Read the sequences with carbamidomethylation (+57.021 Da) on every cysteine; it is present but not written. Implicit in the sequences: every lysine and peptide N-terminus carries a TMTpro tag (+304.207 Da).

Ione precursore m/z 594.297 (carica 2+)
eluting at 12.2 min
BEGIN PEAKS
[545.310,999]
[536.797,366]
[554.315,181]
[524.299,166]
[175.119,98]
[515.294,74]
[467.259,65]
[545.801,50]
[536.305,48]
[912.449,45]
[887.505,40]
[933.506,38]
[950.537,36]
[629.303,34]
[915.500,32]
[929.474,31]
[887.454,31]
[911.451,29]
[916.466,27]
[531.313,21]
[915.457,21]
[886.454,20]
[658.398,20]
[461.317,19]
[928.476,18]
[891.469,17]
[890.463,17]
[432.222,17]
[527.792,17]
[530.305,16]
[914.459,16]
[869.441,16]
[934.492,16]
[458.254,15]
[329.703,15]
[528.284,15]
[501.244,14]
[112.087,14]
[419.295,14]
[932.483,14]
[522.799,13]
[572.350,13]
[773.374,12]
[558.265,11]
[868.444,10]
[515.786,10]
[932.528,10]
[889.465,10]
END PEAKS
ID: RAGS(+79.97)QER
Match probability: 99%
Monoisotopic mass: 1186.5780 Da; Backbone bonds with an ion: 3 of 6; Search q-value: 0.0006; Order not shown by the fragments: A2-S4, Q5-E6
Ions assigned:
BEGIN PEAKS
[545.310,999] <parent-H3PO4++>
[536.797,366] <?>
[554.315,181] <?>
[524.299,166] <?>
[175.119,98] <y1>
[515.294,74] <?>
[467.259,65] <?>
[545.801,50] <?>
[536.305,48] <?>
[912.449,45] <?>
[887.505,40] <?>
[933.506,38] <?>
[950.537,36] <?>
[629.303,34] <y6-H3PO4>
[915.500,32] <b6-H3PO4>
[929.474,31] <?>
[887.454,31] <?>
[911.451,29] <?>
[916.466,27] <?>
[531.313,21] <?>
[915.457,21] <?>
[886.454,20] <?>
[658.398,20] <b4-H3PO4>
[461.317,19] <b1>
[928.476,18] <?>
[891.469,17] <?>
[890.463,17] <?>
[432.222,17] <y3>
[527.792,17] <?>
[530.305,16] <?>
[914.459,16] <?>
[869.441,16] <?>
[934.492,16] <?>
[458.254,15] <b6-H3PO4++>
[329.703,15] <b4-H3PO4++>
[528.284,15] <?>
[501.244,14] <y4-H3PO4>
[112.087,14] <imm(R-NH3)>
[419.295,14] <?>
[932.483,14] <?>
[522.799,13] <?>
[572.350,13] <b3-NH3>
[773.374,12] <?>
[558.265,11] <y5-H3PO4>
[868.444,10] <?>
[515.786,10] <?>
[932.528,10] <?>
[889.465,10] <?>
END PEAKS

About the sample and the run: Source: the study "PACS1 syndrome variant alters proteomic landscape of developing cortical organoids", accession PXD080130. organism=Homo sapiens. For digestion, trypsin was used. Acquired on Orbitrap Fusion Lumos with HCD.